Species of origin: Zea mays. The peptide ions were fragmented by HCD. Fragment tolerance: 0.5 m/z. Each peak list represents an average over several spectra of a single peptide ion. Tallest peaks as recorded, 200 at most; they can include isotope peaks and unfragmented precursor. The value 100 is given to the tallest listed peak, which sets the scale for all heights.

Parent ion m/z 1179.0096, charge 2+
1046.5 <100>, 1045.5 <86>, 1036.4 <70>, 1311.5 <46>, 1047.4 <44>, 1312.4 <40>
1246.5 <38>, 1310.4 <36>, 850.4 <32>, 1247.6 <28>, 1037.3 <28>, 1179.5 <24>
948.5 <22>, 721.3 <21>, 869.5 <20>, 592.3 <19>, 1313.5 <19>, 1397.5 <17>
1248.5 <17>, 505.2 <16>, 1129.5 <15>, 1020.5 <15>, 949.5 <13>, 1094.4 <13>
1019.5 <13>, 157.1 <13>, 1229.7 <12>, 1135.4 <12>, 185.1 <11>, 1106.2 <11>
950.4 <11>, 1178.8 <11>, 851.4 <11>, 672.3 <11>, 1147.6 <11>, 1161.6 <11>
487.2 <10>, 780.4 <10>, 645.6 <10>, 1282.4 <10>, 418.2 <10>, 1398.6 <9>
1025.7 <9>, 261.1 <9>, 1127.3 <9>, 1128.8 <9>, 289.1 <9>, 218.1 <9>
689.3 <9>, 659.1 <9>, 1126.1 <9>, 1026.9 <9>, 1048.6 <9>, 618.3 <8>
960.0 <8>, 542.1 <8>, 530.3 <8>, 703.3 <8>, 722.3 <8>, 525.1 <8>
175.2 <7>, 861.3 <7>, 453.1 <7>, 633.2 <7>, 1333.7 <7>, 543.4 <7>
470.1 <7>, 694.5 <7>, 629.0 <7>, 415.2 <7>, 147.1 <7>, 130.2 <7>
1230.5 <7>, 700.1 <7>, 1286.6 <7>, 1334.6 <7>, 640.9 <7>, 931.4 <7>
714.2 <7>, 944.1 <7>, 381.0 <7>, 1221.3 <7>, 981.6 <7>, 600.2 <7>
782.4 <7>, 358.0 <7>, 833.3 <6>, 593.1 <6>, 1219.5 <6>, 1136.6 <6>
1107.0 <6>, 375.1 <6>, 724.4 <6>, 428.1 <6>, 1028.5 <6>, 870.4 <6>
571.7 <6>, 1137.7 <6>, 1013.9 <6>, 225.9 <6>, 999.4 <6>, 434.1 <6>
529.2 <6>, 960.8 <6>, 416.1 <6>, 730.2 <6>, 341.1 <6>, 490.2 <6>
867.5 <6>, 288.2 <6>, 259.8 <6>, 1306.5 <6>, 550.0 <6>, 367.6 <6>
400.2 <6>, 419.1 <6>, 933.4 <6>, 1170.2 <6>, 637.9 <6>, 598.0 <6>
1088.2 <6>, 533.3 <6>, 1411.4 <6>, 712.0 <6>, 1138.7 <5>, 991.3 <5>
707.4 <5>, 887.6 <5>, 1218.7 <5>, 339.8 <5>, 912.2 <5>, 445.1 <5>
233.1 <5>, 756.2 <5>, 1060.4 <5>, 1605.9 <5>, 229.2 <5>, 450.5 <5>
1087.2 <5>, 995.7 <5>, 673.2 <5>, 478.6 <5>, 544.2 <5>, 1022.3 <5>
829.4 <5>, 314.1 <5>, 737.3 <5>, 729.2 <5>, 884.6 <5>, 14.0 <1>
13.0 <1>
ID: ALENNM(ox)GDVDM(ox)VSVEESSEAAK
Match confidence: 0.99
Mods: oxidation on M6 and oxidation on M11
Molecular formula: C93H153N25O42S2
Calculated mass: 2356.0046 Da
Share of listed intensity explained: 26%
Peak identities:
1036.4,y10
850.4,y8
1037.3,y10 iso1
721.3,y7
592.3,y6
1397.5,y13
505.2,y5
1019.5,y10-NH3
157.1,a2
1135.4,y11
185.1,b2
851.4,y8 iso1
672.3,b6-NH3
487.2,y5-H2O
1282.4,y12
418.2,y4
1398.6,y13 iso1
289.1,y3
218.1,y2
689.3,b6
542.1,b5
703.3,y7-H2O
722.3,y7 iso1
525.1,b5-NH3
861.3,b8
147.1,y1
931.4,y9-H2O
593.1,y6 iso1
1136.6,y11 iso1
428.1,b4
673.2,b6-NH3 iso1
314.1,b3
729.2,b7-NH3